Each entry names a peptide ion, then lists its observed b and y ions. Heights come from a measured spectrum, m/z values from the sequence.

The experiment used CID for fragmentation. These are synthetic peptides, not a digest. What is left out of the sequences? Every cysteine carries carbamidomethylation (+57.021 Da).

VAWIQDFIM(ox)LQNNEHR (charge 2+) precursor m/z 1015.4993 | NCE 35
312.178 15 y2
357.192 23 b3
441.220 12 y3
470.276 13 b4
529.246 1 y8^2
555.263 18 y4
585.788 3 y9^2
598.335 10 b5
659.322 7 y10^2
669.306 71 y5
713.362 24 b6
716.836 4 y11^2
780.865 31 y12^2
797.365 77 y6
837.407 47 y13^2
860.430 23 b7
910.449 76 y7
928.443 7 b15^2
930.446 79 y14^2
965.965 22 y15^2
973.514 26 b8
1057.484 100 y8
1120.550 20 b9
1170.568 55 y9
1233.634 17 b10
1317.637 69 y10
1361.692 12 b11
1432.664 50 y11
1475.735 4 b12
1560.722 40 y12
1589.778 5 b13
1673.806 4 y13
1718.821 7 b14
1855.880 15 b15
1859.886 1 y14
1930.923 1 y15

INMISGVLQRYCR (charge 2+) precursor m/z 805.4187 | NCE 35
228.134 20 b2
335.150 16 y2
359.175 100 b3
448.232 10 y6^2
472.259 12 b4
498.213 81 y3
526.277 48 y8^2
559.291 37 b5
616.312 9 b6
626.335 55 y10^2
638.348 17 b11^2
654.314 23 y4
691.855 66 y11^2
715.381 37 b7
718.363 16 b12^2
748.877 93 y12^2
782.373 66 y5
828.465 9 b8
895.457 35 y6
956.523 12 b9
994.525 7 y7
1051.547 19 y8
1112.625 61 b10
1138.579 44 y9
1251.663 8 y10
1275.688 32 b11
1382.703 3 y11
1435.719 84 b12
1496.746 1 y12

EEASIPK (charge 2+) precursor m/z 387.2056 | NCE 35
147.113 5 y1
244.166 100 y2
258.163 4 y5^2
259.092 3 b2
330.130 18 b3
357.250 51 y3
417.162 3 b4
444.282 44 y4
515.319 16 y5
530.246 31 b5
627.298 3 b6
644.361 1 y6

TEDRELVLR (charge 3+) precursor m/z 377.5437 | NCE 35
144.605 1 y2^2
175.119 2 y1
194.139 2 y3^2
231.098 15 b2
250.681 1 y4^2
251.616 1 b4^2
288.203 13 y2
315.203 2 y5^2
316.138 3 b5^2
346.124 1 b3
372.680 2 b6^2
387.271 18 y3
393.253 6 y6^2
422.214 4 b7^2
450.767 100 y7^2
478.756 1 b8^2
500.355 3 y4
502.226 1 b4
515.288 29 y8^2
629.398 1 y5
631.268 2 b5
744.352 3 b6
843.421 1 b7

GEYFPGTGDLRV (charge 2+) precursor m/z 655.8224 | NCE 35
187.071 1 b2
274.187 1 y2
330.687 1 y6^2
350.135 27 b3
359.198 1 y7^2
387.271 6 y3
407.725 12 y8^2
481.259 12 y9^2
497.203 28 b4
502.298 1 y4
559.320 6 y5
562.790 12 y10^2
594.256 3 b5
597.283 13 b11^2
627.312 1 y11^2
660.367 1 y6
717.389 5 y7
752.325 3 b7
809.346 1 b8
814.442 100 y8
924.373 2 b9
961.510 8 y9
1037.457 1 b10
1124.573 2 y10
1193.559 1 b11

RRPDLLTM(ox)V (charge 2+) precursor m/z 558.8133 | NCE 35
263.148 19 b4^2
265.122 7 y2
313.210 13 b2
319.690 5 b5^2
366.169 20 y3
376.232 9 b6^2
410.262 4 b3
426.756 13 b7^2
479.253 4 y4
500.274 38 b8^2
525.289 100 b4
592.337 40 y5
638.373 4 b5
707.364 1 y6
751.457 5 b6
804.417 7 y7
852.505 1 b7
960.518 1 y8
999.540 2 b8

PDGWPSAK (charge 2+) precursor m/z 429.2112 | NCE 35
147.113 11 y1
213.087 36 b2
218.150 4 y2
270.108 20 b3
294.661 4 y5^2
305.182 5 y3
323.171 17 y6^2
402.235 63 y4
456.188 17 b4
553.241 2 b5
588.314 8 y5
640.273 2 b6
645.336 100 y6
711.310 9 b7
760.362 59 y7

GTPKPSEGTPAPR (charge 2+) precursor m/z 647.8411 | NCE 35
256.129 1 b3
272.172 1 y2
299.669 1 y6^2
343.209 1 y3
349.179 1 b7^2
364.190 1 y7^2
384.224 2 b4
428.214 1 b9^2
440.262 4 y4
456.233 2 y9^2
481.277 1 b5
520.280 1 y10^2
541.309 3 y5
560.785 2 b12^2
568.807 75 y11^2
598.331 11 y6
697.352 4 b7
727.373 1 y7
754.373 1 b8
814.405 5 y8
855.421 2 b9
911.458 100 y9
952.473 1 b10
1023.511 1 b11
1039.553 7 y10
1120.563 1 b12
1136.606 1 y11

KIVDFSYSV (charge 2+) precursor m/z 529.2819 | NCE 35
205.118 50 y2
242.186 14 b2
302.179 2 b5^2
341.255 42 b3
368.182 13 y3
427.226 3 b7^2
455.214 47 y4
456.282 44 b4
470.742 86 b8^2
602.282 16 y5
603.350 78 b5
690.382 21 b6
717.309 34 y6
816.377 12 y7
853.445 100 b7
929.461 1 y8
940.477 50 b8

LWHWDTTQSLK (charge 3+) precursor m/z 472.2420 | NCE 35
147.113 5 y1
174.118 1 y3^2
219.118 1 b3^2
238.147 2 y4^2
260.197 4 y2
288.671 7 y5^2
300.171 53 b2
312.158 7 b4^2
339.195 6 y6^2
347.229 20 y3
369.672 51 b5^2
420.195 12 b6^2
437.230 19 b3
475.287 3 y4
489.748 5 y8^2
534.749 5 b8^2
558.278 46 y9^2
576.335 38 y5
578.265 4 b9^2
623.309 3 b4
634.807 5 b10^2
651.317 100 y10^2
677.383 29 y6
738.336 7 b5
792.410 7 y7
839.383 6 b6
940.431 1 b7
978.489 6 y8
1068.490 1 b8
1115.548 1 y9
1155.522 1 b9